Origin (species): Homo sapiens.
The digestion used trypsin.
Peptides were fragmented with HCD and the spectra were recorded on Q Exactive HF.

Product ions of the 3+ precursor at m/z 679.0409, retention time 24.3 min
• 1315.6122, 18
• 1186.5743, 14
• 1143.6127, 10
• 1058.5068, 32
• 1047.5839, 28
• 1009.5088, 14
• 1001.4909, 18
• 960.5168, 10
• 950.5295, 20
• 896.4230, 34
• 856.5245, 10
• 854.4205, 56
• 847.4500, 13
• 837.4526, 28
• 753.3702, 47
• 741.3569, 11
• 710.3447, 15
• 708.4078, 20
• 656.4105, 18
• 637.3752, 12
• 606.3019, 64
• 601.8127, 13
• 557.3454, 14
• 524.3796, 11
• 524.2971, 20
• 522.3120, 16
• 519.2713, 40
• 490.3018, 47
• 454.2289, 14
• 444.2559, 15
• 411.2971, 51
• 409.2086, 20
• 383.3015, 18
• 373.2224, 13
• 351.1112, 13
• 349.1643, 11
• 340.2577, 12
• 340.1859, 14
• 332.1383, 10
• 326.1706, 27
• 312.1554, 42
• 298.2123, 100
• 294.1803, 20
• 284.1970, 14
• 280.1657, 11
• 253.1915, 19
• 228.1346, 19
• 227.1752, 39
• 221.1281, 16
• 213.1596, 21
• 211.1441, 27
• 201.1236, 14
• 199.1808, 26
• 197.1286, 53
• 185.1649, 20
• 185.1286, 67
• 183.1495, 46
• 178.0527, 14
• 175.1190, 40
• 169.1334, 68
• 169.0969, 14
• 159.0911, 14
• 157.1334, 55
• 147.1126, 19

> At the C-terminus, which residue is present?
Arginine, i.e. R.

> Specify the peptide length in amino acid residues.
Number of residues: 18.

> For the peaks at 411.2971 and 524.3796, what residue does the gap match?
Subtraction gives 113.0825, which matches the residue mass of leucine or isoleucine (L/I) (113.0841).

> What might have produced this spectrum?
#1 ALLLLPVEQGFTFSGIC(+71.04)R | high, 90%

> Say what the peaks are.
157.1334 -> a2, 175.1190 -> y1, 185.1286 -> b2, 298.2123 -> b3, 326.1706 -> internal PVE, 332.1383 -> y2-17, 340.2577 -> internal LLL, 349.1643 -> y2, 383.3015 -> a4, 411.2971 -> b4, 454.2289 -> internal PVEQ, 519.2713 -> y4, 524.3796 -> b5, 606.3019 -> y5, 753.3702 -> y6, 854.4205 -> y7, 1001.4909 -> y8, 1058.5068 -> y9, 1186.5743 -> y10, 1315.6122 -> y11

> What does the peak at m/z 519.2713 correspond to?
The peak at m/z 519.2713 is assigned to y4, which represents the last 4 residues (GICR), charge 1+.

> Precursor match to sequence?
Calculated m/z 679.0397 implies an error of +1.8 ppm.

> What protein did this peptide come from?
Polynucleotide 5'-hydroxyl-kinase NOL9 (NOL9, Q5SY16), residues 124 to 141.